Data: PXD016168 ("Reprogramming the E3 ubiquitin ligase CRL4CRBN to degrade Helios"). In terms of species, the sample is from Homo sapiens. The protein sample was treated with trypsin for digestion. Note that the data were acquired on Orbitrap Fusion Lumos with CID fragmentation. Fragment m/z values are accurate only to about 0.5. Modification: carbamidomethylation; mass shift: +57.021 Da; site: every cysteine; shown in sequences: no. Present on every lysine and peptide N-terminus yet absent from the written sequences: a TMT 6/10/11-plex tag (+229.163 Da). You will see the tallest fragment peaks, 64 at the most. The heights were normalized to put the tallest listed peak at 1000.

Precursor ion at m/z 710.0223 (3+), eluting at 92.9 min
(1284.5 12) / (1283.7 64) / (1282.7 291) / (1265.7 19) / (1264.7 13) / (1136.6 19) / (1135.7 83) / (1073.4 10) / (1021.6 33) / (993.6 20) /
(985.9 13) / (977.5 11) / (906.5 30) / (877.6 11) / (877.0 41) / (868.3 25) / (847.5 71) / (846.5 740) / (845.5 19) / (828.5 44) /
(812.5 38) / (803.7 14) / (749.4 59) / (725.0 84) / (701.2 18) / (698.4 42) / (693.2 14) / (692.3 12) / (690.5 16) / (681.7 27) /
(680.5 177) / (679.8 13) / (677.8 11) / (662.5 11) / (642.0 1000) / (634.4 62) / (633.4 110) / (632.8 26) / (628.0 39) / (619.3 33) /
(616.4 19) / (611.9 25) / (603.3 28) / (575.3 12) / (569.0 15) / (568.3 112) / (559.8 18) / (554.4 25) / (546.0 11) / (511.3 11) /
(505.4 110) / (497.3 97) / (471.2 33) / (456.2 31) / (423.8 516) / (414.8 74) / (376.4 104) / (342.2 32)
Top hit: ISSYPEDNFPDEEK
Posterior probability: 0.99
PTMs: only the fixed ones | Calculated mass: 2127.0414 Da | Precursor mass error: +1.7 ppm | Cleavages seen: 8 of 13 | Protein match: Mitogen-activated protein kinase kinase kinase kinase 5 (MAP4K5, Q9Y4K4) | Position in protein: 398-411 | Species: Homo sapiens | Observed mass: 2127.045 Da | Order not shown by the fragments: I1-Y4, P5-E6, D11-E12
Fragment annotation:
b9^2+	642.0
y5	846.5
y5^2+	423.8
b9	1282.7
b4	680.5
b8^2+	568.3
y2	505.4
y1	376.4
y6^2+	497.3
y10^2+	725.0
b8	1135.7
y5 iso1	847.5
b9 iso1	1283.7
y4	749.4
y5-H2O	828.5
b13^2+	877.0
b12^2+	812.5
b7	1021.6
b6	906.5
b4 iso1	681.7
y8^2+	611.9
y7^2+	554.4
y6	993.6
b8 iso1	1136.6